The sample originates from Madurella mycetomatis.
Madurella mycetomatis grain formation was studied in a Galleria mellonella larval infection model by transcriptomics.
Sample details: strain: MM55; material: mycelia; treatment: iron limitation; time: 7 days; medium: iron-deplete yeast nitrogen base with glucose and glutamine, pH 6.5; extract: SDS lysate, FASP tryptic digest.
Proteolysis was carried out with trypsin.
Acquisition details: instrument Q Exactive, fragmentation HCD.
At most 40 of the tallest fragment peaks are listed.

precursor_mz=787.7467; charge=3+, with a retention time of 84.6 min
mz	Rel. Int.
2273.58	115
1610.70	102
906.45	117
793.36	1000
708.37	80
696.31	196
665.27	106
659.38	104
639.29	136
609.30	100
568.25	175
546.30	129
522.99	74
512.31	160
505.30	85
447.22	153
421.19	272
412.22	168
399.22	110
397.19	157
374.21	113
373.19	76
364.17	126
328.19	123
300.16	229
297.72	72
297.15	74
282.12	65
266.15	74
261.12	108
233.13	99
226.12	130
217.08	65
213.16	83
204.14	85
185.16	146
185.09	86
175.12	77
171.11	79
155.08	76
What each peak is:
y2+ +GK 204.14
y3+ +C[Carbamidomethyl] 364.17
y4+ +G 421.19
y5+ +F 568.25
y6+ +A 639.29
y7+ +G 696.31
y8+ +P 793.36
y8++ 397.19
y9+ +I 906.45
b2+ +VL 213.16
b3+ +D 328.19
b4+ +A 399.22
b5+ +L 512.31
b6+ +F 659.38
y13-NH3++ 609.30
a2+ 185.16
int(PG) 155.08
int(VA) 171.11
int(PS) 185.09
int(LDA) 300.16
int(PGAF) 373.19
int(PSVQ) 412.22
int(DALF) 447.22
Assignment: VLDALFPSVQGGTVAIPGAFGC[Carbamidomethyl]GK
Confidence: high
Runners-up: -
Modifications: carbamidomethylation on C22
Theoretical neutral mass: 2360.2199 Da
Precursor mass error: -0.7 ppm
Bonds covered: 13 of 23
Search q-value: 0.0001
From protein: V-type proton ATPase catalytic subunit A (MMYC01_205756, A0A175W0H4)
Organism: Madurella mycetomatis